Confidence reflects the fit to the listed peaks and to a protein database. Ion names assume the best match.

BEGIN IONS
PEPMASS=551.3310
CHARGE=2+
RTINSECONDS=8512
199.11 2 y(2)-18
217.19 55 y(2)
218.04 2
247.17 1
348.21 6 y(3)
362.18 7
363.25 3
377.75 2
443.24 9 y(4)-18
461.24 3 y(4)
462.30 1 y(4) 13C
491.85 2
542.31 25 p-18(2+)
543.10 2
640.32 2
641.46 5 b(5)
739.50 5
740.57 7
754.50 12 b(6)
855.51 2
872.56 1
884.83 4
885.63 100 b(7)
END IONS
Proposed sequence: (tmt)-LLGGALMPT
Probability: 85%
Molecular formula: C47[13C]4H89N10[15N]O13S
Monoisotopic mass: 1100.6467 Da
Precursor mass error: +0.7 ppm
Share of listed intensity explained: 84%
Bonds covered: 3 of 8
From protein: protein disulfide-isomerase (PAPYR_5846, A0ABQ8UI21)
Residues: 252-260
Protein's organism: Paratrimastix pyriformis
Specificity: one end was not made by the enzyme
Order not shown by the fragments: L1-A5, P8-T9

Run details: Sample source (organism): Paratrimastix pyriformis. Differential centrifugation fractions (9 pellets plus cytosol); SP3 trypsin digestion; TMT10plex labelling; pooled and high-pH reversed-phase fractionated into 8 fractions; nanoLC on 50 cm EASY-Spray column, Orbitrap Fusion SPS-MS3. Sample conditions: material: cells; tmt channels: differential centrifugation subcellular fractions (LOPIT). The protein sample was treated with trypsin for digestion. MS2 spectra: CID, acquired on Orbitrap Fusion. Fragment m/z values are accurate only to about 0.5.